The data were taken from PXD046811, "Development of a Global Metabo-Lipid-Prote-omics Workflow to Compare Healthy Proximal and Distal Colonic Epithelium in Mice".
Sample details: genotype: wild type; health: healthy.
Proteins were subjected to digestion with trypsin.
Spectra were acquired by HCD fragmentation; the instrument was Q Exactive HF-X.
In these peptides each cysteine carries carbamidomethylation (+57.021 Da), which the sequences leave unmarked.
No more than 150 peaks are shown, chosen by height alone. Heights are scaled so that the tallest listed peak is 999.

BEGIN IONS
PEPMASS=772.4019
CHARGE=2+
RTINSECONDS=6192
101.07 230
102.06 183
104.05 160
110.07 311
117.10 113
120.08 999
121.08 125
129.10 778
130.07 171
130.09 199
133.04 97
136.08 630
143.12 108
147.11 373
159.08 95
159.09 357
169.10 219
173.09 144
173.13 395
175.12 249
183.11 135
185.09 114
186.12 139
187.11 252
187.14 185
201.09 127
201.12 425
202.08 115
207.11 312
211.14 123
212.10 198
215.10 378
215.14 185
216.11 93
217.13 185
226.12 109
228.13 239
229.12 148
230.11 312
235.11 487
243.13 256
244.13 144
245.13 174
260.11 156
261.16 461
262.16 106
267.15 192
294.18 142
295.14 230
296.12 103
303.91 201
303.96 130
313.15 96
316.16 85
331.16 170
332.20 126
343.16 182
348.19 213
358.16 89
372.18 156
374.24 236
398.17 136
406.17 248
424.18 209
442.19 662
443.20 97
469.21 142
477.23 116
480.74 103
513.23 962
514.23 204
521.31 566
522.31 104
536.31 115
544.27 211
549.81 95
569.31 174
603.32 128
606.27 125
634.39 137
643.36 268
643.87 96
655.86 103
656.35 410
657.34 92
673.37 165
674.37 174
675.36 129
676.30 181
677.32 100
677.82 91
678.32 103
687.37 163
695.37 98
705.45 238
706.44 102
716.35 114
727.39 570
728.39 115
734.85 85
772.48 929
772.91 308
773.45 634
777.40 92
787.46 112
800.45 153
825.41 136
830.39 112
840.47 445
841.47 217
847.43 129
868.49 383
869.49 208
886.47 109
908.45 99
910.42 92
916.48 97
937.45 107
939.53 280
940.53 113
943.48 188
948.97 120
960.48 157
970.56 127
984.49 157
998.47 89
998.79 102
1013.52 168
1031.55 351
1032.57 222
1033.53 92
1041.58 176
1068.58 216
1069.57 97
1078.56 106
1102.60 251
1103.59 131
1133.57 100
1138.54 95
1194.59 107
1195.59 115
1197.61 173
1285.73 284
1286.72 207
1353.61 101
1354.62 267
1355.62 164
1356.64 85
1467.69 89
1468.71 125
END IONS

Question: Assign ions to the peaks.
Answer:
101.07	imm. Q
120.08	imm. F
121.08	imm. F M+1
129.10	y1-H2O
130.09	y1-NH3
136.08	imm. Y
147.11	y1
185.09	a2
244.13	y2-NH3
261.16	y2
296.12	b3-H2O
313.15	internal TTQ-H2O
331.16	internal TTQ
332.20	internal AIF
348.19	internal YAI
374.24	y3
398.17	internal AYY
424.18	b4-H2O
442.19	b4
443.20	b4 M+1
513.23	b5
514.23	b5 M+1
521.31	y4
522.31	y4 M+1
634.39	y5
657.34	y11-H2O++
676.30	b6
868.49	y7
1031.55	y8
1102.60	y9
1103.59	y9 M+1

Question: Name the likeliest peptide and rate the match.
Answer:
1) (pyro)-QTTQAYYAIFLNK	90%

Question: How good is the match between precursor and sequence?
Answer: Error in ppm: +11.3 (calculated m/z 772.3932).

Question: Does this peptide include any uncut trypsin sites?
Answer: Zero.

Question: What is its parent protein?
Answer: Laminin subunit alpha-2 (Lama2, Q60675), residues 2576 to 2588.

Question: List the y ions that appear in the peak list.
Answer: y1, y2, y3, y4, y5, y7, y8 and y9.